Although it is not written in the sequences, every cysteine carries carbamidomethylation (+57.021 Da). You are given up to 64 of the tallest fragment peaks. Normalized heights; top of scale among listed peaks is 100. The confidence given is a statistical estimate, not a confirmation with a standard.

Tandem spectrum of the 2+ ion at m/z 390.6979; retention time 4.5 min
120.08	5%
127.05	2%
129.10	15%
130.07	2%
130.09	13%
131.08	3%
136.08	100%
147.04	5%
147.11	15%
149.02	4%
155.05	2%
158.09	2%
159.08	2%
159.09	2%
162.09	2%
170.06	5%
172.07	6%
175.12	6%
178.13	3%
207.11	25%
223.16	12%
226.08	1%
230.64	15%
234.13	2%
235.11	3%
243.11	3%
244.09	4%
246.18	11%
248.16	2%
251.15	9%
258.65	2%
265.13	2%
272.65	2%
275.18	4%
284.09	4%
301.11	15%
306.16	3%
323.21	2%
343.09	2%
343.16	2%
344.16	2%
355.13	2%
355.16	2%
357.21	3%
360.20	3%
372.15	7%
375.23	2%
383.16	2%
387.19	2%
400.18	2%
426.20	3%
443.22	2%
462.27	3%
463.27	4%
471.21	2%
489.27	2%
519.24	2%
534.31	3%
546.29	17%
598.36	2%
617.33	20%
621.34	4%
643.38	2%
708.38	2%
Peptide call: YAGNEVK - firm, 99%
Calculated mass: 779.3814 Da
Precursor error: -0.2 ppm
Cleavages seen: 5 of 6
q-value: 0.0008
Order taken from the database: N4-E5
Peak labels: 147.11 [y_1], 246.18 [y_2], 489.27 [y_4], 546.29 [y_5], 617.33 [y_6], 235.11 [b_2], 129.10 [y_1-H2O], 130.09 [y_1-NH3], 357.21 [y_3-H2O], 207.11 [a_2], 172.07 [int. GN], 226.08 [int. NE-H2O], 243.11 [int. AGN], 244.09 [int. NE], 301.11 [int. GNE], 372.15 [int. AGNE], 400.18 [int. GNEV], 136.08 [imm Y]

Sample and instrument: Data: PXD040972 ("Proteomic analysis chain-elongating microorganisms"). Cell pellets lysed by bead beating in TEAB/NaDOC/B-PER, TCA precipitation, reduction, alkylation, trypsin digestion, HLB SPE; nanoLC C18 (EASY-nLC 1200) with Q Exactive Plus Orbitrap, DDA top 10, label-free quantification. Sample details: organism: Clostridium kluyveri-dominated enrichment culture; material: cell pellet; medium: mineral medium. Protease used: trypsin. Dissociation method: HCD.